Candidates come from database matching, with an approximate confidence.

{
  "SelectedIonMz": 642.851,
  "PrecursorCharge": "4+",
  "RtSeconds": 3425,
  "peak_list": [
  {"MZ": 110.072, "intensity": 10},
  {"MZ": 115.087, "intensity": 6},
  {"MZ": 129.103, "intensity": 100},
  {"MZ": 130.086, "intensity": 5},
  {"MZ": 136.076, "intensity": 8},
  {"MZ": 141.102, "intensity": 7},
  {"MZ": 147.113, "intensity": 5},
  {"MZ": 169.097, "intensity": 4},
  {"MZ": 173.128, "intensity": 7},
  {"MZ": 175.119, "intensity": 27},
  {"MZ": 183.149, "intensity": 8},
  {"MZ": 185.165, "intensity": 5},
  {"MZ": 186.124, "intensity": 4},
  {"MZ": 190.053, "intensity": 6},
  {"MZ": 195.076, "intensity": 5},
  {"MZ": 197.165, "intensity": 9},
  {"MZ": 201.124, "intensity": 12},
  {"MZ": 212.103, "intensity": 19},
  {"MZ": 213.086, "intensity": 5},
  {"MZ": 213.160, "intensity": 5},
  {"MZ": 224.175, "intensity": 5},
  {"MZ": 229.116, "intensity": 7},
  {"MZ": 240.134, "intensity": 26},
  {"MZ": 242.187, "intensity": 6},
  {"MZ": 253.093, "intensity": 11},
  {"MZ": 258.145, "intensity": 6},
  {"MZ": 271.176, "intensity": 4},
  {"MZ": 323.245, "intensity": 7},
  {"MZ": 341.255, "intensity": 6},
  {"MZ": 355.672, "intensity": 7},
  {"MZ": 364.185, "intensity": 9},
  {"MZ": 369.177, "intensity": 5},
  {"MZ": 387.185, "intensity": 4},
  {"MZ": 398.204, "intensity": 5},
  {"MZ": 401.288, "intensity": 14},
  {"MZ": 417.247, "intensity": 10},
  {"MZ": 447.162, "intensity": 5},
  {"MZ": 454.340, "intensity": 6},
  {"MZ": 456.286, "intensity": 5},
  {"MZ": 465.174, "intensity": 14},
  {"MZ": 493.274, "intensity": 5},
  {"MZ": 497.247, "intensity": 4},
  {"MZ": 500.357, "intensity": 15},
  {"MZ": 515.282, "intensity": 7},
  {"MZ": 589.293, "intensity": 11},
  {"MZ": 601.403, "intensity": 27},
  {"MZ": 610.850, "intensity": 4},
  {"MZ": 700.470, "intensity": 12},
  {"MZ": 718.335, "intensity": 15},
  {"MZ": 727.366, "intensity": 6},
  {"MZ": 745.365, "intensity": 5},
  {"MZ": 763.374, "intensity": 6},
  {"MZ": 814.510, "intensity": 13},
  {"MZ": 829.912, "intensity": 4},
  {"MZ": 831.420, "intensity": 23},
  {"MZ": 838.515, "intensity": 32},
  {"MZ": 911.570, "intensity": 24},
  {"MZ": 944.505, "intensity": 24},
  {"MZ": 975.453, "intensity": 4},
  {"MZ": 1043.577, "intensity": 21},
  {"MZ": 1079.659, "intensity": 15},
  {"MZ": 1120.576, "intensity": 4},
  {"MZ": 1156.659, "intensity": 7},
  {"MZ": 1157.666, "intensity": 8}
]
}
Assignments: y_5+ (601.403) | y_1+ (175.119) | b_2-H2O+ (240.134) | y_8+ (911.570) | y_10+ (1079.659) | y_4+ (500.357) | int PDHD (465.174) | y_3+ (401.288) | y_7+ (814.510) | y_6+ (700.470) | immonium H (110.072) | b_6++ (364.185) | b_6-NH3++ (355.672) | b_4+ (515.282) | b_6+ (727.366) | b_2+ (258.145) | b_13++ (745.365) | b_3-H2O+ (369.177) | int KPN(deam)G (398.204) | y_8++ (456.286) | y_2-NH3+ (271.176) | b_3+ (387.185) | b_13+++ (497.247)
Assignment: KEEKPN(deam)GKIPDHDPAPNVTVLLR
Confidence: 99%
Calculated monoisotopic mass: 2567.3708 Da; Share of listed intensity explained: 37%; Backbone bonds with an ion: 12 of 22

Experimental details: The origin of the sample is Homo sapiens. Sample conditions: strain: HUVEC (primary human umbilical vein endothelial cells); material: endothelial cells; treatment: interleukin 1-beta; extract: nuclear protein fraction; method: label-free DDA, Q Exactive. The proteins were cleaved with trypsin. Note that fragmentation was by HCD.